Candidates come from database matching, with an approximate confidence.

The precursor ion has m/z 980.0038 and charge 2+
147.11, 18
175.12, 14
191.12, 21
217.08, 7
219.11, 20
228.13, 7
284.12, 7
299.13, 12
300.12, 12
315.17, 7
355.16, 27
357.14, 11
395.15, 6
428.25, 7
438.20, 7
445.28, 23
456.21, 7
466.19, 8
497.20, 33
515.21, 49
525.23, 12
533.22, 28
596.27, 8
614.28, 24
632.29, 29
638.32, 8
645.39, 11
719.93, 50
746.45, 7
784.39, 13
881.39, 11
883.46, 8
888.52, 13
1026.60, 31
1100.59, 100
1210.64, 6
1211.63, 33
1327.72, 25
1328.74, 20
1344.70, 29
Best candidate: DTTGSAVVQPDAATSIQVAK
Confidence: 90%
Elemental formula: C82H139N23O32 | Share of listed intensity explained: 59% | Bond coverage: 9 of 19 | Measured neutral mass: 1957.993 Da | Order not fixed by the main ion series: D1-T2, T3-A6, V8-Q9, P10-D11, S15-I16, Q17-A19
Peaks accounted for:
* 147.11 = y1
* 445.28 = y4
* 645.39 = y6
* 746.45 = y7
* 888.52 = y9
* 1100.59 = y11
* 1327.72 = y13
* 217.08 = b2
* 533.22 = b6
* 632.29 = b7
* 428.25 = y4-NH3
* 1210.64 = y12-H2O
* 1211.63 = y12-NH3
* 300.12 = b3-H2O
* 357.14 = b4-H2O
* 515.21 = b6-H2O
* 614.28 = b7-H2O
* 228.13 = internal-VQ
* 284.12 = internal-PDA
* 315.17 = internal-GSAV
* 355.16 = internal-PDAA
* 456.21 = internal-PDAAT

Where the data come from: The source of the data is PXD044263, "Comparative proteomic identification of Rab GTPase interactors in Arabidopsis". Sampled organism(s): Arabidopsis thaliana. Recorded for this sample: strain: Col-0; material: roots; treatment: naphthyl acetic acid; dose: 5 µM; time: 3 days after treatment (17 days growth); medium: 0.3x Murashige and Skoog, 1% sucrose, liquid; extract: anti-GFP co-immunoprecipitation of crosslinked microsomes. The proteins underwent trypsin digestion. Mass spectrometer: Q Exactive.